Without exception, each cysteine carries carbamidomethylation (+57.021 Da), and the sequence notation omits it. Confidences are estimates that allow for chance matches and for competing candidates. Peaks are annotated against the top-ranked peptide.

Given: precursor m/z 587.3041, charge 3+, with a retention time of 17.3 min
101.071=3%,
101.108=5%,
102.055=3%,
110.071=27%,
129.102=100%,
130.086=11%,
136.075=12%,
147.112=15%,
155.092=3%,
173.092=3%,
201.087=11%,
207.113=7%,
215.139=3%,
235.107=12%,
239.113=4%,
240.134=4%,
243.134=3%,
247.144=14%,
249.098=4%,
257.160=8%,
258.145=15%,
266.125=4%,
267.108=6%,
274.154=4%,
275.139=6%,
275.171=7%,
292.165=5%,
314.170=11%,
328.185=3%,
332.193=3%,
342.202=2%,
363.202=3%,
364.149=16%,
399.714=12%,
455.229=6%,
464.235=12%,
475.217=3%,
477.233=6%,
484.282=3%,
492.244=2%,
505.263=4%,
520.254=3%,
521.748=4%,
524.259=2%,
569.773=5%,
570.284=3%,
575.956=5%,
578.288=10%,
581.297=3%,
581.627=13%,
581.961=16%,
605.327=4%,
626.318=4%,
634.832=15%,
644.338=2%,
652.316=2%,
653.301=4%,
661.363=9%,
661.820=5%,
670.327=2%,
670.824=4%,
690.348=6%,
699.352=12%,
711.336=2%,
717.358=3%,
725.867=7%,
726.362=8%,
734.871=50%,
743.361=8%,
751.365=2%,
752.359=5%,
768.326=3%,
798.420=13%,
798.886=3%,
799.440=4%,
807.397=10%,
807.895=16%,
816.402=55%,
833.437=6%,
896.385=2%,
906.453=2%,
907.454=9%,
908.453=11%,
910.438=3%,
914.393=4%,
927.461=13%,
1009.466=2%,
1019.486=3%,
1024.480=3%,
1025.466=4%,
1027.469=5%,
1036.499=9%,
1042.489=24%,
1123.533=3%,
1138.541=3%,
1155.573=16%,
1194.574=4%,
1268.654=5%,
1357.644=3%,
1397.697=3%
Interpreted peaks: 101.071 is Q immonium; 101.108 is a1; 102.055 is E immonium; 110.071 is H immonium; 129.102 is y1-H2O; 130.086 is y1-NH3; 136.075 is Y immonium; 147.112 is y1; 173.092 is int AE-CO; 201.087 is int AE; 207.113 is int YA-CO; 215.139 is int EL-CO; 235.107 is int YA; 239.113 is int EH-CO; 243.134 is int EL; 249.098 is int EH-H2O; 257.160 is y2-H2O; 258.145 is y2-NH3; 267.108 is int EH; 274.154 is b2-H2O; 275.139 is b2-NH3; 275.171 is y2; 292.165 is b2; 314.170 is int AEL; 342.202 is int LLD; 363.202 is b3; 364.149 is int YAE; 399.714 is y6²⁺; 455.229 is y7-H2O²⁺; 464.235 is y7²⁺; 475.217 is b4-NH3; 477.233 is int YAEL; 492.244 is b4; 505.263 is y4; 521.748 is y8²⁺; 524.259 is int EHRT; 569.773 is y9-NH3²⁺; 578.288 is y9²⁺; 581.297 is precursor-H2O³⁺; 581.627 is precursor-NH3³⁺; 581.961 is precursor-NH3³⁺ M+1; 605.327 is b5; 626.318 is y10-NH3²⁺; 634.832 is y10²⁺; 644.338 is y5-NH3; 661.363 is y5; 670.327 is b11-NH3²⁺; 690.348 is y11-H2O²⁺; 699.352 is y11²⁺; 725.867 is y12-H2O²⁺; 726.362 is y12-NH3²⁺; 734.871 is y12²⁺; 743.361 is b12²⁺; 798.420 is y6; 798.886 is b13-NH3²⁺; 807.397 is b13²⁺; 807.895 is y13-NH3²⁺; 816.402 is y13²⁺; 833.437 is b7; 910.438 is y7-NH3; 927.461 is y7; 1024.480 is y8-H2O; 1025.466 is y8-NH3; 1042.489 is y8; 1138.541 is y9-NH3; 1155.573 is y9; 1268.654 is y10; 1397.697 is y11
First choice: KYAELLDEHRTEQK, probability 0.99
Chemical formula: C76H122N22O26
Error: +0.2 ppm
Bond coverage: 12 of 13
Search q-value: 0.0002
Organism: Homo sapiens
Precursor neutral mass: 1758.890 Da

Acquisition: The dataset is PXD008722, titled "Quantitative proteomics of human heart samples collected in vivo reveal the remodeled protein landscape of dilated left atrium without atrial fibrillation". The sample was sourced from Homo sapiens. Recorded for this sample: material: right atrium biopsy; clinical group: mitral valve regurgitation; fraction: 11. The proteins had been digested by trypsin. Which instrument and fragmentation? Q Exactive and HCD.